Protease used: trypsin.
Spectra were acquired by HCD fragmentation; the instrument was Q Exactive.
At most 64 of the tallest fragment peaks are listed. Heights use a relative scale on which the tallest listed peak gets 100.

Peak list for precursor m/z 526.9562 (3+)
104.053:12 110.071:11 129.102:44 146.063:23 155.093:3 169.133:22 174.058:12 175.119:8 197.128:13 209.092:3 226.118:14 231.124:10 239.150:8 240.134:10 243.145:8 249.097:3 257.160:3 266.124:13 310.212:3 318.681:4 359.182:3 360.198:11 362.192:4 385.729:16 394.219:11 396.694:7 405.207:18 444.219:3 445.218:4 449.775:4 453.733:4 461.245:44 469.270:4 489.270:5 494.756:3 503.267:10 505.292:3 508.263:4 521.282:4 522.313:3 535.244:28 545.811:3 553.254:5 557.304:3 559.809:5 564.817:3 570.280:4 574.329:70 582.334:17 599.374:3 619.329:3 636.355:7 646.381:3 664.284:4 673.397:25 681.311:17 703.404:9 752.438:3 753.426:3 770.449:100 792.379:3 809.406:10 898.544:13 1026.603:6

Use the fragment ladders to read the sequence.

The precursor ion at m/z 526.9562 carries charge 3+, so its neutral mass is 1577.847 Da.

Take water plus a proton (19.018) as the start and read the y series from the C-terminus:
y1 175.119: +156.101 = R
y3 360.198: +185.079 = a gap, perhaps A + N, or G + Q
y4 461.245: +101.047 = T
y5 574.329: +113.084 = L/I
y6 673.397: +99.068 = V
y7 770.449: +97.052 = P
y8 898.544: +128.095 = K
y9 1026.603: +128.059 = Q
Delta (MH+ - last y): 552.25 = residues left unassigned

The b-ion series, read from the N-terminus, with a start of 1.007 (one proton):
b1 174.058: +173.051 = M with the terminal +42.01
b 553.254: +379.196 = residues left unassigned
b 681.311: +128.057 = Q
b 809.406: +128.095 = K

What the steps support is (ac)-M[379.196 Da]QKPVLT[185.079 Da]R; they leave the rest open. L = Leu or Ile.

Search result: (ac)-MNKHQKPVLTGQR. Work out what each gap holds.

The gap of 379.196 is NKH, calculated 379.197.
The gap of 185.079 is GQ, calculated 185.080.
The whole peptide comes to 1577.846 Da, against 1577.847 measured.

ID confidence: 99%
Explained peaks: 104.053 is immonium M, 110.071 is immonium H, 146.063 is a1, 169.133 is int PV-CO, 174.058 is b1, 175.119 is y1, 197.128 is int PV, 231.124 is y4²⁺, 243.145 is int NK, 257.160 is int QK, 266.124 is int HQ, 310.212 is int PVL, 360.198 is y3, 385.729 is y7²⁺, 394.219 is int KHQ, 396.694 is b6-NH3²⁺, 405.207 is b6²⁺, 444.219 is y4-NH3, 445.218 is b7-NH3²⁺, 449.775 is y8²⁺, 453.733 is b7²⁺, 461.245 is y4, 469.270 is y12³⁺, 494.756 is b8-NH3²⁺, 503.267 is b8²⁺, 505.292 is y9-NH3²⁺, 508.263 is int NKHQ, 521.282 is prec-NH3³⁺, 522.313 is int KHQK, 535.244 is b4-H2O, 553.254 is b4, 557.304 is y5-NH3, 559.809 is b9²⁺, 574.329 is y5, 582.334 is y10²⁺, 646.381 is y11²⁺, 664.284 is b5-NH3, 673.397 is y6, 681.311 is b5, 703.404 is y12²⁺, 752.438 is y7-H2O, 753.426 is y7-NH3, 770.449 is y7, 792.379 is b6-NH3, 809.406 is b6, 898.544 is y8, 1026.603 is y9